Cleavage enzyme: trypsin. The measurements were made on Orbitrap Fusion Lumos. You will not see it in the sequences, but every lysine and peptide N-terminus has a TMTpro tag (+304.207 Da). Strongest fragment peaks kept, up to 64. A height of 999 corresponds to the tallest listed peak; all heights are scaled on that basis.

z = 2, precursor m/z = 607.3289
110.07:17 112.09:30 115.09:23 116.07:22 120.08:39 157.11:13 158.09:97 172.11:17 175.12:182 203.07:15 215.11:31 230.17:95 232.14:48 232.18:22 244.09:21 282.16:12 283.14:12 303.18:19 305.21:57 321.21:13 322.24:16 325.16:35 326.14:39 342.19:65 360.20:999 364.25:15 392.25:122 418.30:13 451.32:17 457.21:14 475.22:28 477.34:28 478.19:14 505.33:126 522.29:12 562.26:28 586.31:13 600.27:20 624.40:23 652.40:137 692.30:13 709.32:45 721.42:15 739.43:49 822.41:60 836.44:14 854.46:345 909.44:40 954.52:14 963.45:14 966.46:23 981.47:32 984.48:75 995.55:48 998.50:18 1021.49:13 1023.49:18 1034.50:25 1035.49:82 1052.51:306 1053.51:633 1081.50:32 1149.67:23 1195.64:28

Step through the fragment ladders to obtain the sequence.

For the precursor at m/z 607.3289 in charge state 2+, the neutral mass is 1212.643 Da.

y series, read from the C-terminus, beginning at water plus a proton (19.018):
y1 175.12: +156.10 = R
y2 232.14: +57.02 = G
y3 360.20: +128.06 = Q
y4 475.22: +115.02 = D
y5 562.26: +87.04 = S
y6 709.32: +147.06 = F
y7 822.41: +113.09 = L/I
Remaining mass between the last y ion and MH+: 391.24 = S with the terminal +304.21

The b ions, taken from the N-terminus, build up from a proton (1.007):
b1 392.25: +391.24 = S with the terminal +304.21
b2 505.33: +113.08 = L/I
b3 652.40: +147.07 = F
b4 739.43: +87.03 = S
b5 854.46: +115.03 = D
Delta mass, final b ion to full peptide (MH+ minus water): 341.18 = a gap that this step does not resolve

We match the spectrum to SLFSDQGR, calculated mass 1212.642 Da. The steps do not tell L from I, so the letters chosen there are not shown by the ladders.

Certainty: 99%
Matched peaks:
112.09 → imm R-NH3
120.08 → imm F
157.11 → y1-H2O
158.09 → y1-NH3
175.12 → y1
203.07 → int SD
215.11 → y2-NH3
232.14 → y2
244.09 → int DQ
305.21 → whole tag
342.19 → y3-H2O
360.20 → y3
364.25 → a1
392.25 → b1
457.21 → y4-H2O
475.22 → y4
477.34 → a2
478.19 → int FSDQ
505.33 → b2
562.26 → y5
624.40 → a3
652.40 → b3
692.30 → y6-NH3
709.32 → y6
721.42 → b4-H2O
739.43 → b4
822.41 → y7
836.44 → b5-H2O
854.46 → b5